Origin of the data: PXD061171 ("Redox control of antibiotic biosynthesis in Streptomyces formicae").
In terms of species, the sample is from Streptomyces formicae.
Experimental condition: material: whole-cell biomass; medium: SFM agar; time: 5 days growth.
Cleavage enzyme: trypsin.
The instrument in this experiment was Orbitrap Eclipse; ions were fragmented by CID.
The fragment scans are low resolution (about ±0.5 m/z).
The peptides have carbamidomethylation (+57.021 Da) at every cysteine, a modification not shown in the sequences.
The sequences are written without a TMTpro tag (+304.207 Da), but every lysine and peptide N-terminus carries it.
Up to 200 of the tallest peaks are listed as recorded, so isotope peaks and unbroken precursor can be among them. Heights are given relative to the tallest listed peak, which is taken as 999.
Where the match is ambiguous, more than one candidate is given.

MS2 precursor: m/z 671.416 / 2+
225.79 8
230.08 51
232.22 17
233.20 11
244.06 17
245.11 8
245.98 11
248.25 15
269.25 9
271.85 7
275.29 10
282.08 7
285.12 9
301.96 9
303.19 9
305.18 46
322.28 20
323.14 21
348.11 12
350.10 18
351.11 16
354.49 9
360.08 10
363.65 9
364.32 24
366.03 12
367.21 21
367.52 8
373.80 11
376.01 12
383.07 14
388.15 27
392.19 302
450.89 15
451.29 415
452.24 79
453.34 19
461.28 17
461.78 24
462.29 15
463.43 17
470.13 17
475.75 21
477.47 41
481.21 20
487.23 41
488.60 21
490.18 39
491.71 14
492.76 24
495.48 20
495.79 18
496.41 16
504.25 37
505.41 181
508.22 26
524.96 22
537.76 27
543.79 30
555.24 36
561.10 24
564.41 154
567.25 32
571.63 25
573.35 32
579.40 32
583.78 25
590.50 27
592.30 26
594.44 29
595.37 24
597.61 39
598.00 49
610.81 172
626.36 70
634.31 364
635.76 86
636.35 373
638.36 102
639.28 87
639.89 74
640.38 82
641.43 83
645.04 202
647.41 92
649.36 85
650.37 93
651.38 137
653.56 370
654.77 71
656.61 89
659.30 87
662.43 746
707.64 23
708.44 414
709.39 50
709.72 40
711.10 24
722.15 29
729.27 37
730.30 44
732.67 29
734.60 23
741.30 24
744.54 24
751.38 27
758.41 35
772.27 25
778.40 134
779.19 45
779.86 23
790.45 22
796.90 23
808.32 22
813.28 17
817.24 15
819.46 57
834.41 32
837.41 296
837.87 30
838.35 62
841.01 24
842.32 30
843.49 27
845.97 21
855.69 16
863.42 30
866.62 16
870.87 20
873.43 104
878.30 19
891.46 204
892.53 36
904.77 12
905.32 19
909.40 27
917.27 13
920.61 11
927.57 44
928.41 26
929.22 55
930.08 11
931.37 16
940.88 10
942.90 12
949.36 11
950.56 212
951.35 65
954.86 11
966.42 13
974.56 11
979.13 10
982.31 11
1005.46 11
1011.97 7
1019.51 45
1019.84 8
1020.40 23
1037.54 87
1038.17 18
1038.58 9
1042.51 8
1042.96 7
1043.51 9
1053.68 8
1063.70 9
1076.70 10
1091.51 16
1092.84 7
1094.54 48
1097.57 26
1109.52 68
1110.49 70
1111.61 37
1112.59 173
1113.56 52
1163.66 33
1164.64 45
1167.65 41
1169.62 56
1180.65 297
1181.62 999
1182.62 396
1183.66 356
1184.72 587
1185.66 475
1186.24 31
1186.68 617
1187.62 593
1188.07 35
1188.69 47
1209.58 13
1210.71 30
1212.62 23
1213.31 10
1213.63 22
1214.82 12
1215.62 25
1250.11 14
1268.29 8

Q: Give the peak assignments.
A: 451.29 [y1 +K], 564.41 [y2 +L], 651.38 [y3 +S], 708.44 [y4 +G], 837.41 [y5 +E], 950.56 [y6 +I], 392.19 [b1 +S], 505.41 [b2 +I], 634.31 [b3 +E], 778.40 [b5 +GS], 891.46 [b6 +L], 819.46 [y5-H2O], 487.23 [b2-H2O], 873.43 [b6-H2O], 364.32 [a1], 662.43 [prec-H2O++], 452.24 [y1 M+1], 709.39 [y4 M+1], 892.53 [b6 M+1]

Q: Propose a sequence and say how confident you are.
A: SIEGSLK
Assignment confidence: 0.99

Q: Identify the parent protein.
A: D-threo-aldose 1-dehydrogenase (KY5_0078, A0A291Q0S1), residues 120 to 126.